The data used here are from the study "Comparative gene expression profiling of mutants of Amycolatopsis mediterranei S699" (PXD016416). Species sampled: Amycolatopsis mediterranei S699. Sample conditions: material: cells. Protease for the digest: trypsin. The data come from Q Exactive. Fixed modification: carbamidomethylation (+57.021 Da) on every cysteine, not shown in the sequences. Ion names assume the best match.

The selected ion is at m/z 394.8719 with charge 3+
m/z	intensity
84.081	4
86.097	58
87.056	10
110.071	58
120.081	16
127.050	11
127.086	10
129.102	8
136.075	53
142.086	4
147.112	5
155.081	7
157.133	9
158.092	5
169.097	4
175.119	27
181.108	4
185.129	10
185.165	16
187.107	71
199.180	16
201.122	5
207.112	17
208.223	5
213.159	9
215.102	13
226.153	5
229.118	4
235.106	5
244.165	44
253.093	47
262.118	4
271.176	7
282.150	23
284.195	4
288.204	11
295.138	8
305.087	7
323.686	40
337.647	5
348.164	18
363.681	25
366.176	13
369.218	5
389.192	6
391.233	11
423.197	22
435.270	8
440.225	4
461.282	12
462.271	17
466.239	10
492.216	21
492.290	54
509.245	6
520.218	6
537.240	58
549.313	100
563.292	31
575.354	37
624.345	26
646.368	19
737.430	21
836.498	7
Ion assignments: 175.12 (y1 +R), 288.20 (y2 +L), 435.27 (y3 +F), 492.29 (y4 +G), 549.31 (y5 +G), 646.37 (y6 +P), 323.69 (y6^2+), 253.09 (b2 +HD), 127.05 (b2^2+), 366.18 (b3 +L), 423.20 (b4 +G), 537.24 (b5 +N), 158.09 (y1-NH3), 271.18 (y2-NH3), 348.16 (b3-H2O), 520.22 (b5-NH3), 337.65 (b7-NH3^2+), 509.25 (a5), 389.19 (parent-NH3^3+), 127.09 (int(PG-CO)), 155.08 (int(PG)), 201.12 (int(DL-CO)), 229.12 (int(DL)), 262.12 (int(GGF)), 86.10 (Imm-L/I), 87.06 (Imm-N), 110.07 (Imm-H), 120.08 (Imm-F)
Hits:
  HDLGNPGGFLR (secure)
PTMs: none
Elemental formula: C52H79N17O15
Precursor mass error: -0.2 ppm
Explained intensity: 53%
Bonds covered: 9 of 10
Neutral mass: 1181.594 Da